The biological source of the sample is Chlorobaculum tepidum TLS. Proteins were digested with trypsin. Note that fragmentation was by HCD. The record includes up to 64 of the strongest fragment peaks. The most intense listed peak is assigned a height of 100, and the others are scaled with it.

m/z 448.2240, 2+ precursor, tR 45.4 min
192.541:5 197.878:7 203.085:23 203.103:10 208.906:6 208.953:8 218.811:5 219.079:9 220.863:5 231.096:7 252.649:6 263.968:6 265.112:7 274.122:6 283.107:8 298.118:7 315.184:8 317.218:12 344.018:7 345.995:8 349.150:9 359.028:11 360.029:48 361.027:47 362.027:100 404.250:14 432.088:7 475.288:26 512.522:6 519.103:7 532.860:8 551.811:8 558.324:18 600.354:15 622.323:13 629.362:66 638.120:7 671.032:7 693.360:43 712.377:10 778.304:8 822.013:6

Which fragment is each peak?
mz,ion
317.218,y3 +GLK
404.250,y4 +S
475.288,y5 +A
622.323,y6 +M[Oxidation]
693.360,y7 +A
203.085,b2 +AM
274.122,b3 +A
558.324,y6-CH4SO
629.362,y7-CH4SO

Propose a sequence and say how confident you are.
AMAM[Oxidation]ASGLK (near certain, 99%)

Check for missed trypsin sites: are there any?
No missed cleavages.

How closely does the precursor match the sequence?
Expected m/z 448.2224; deviation +3.5 ppm.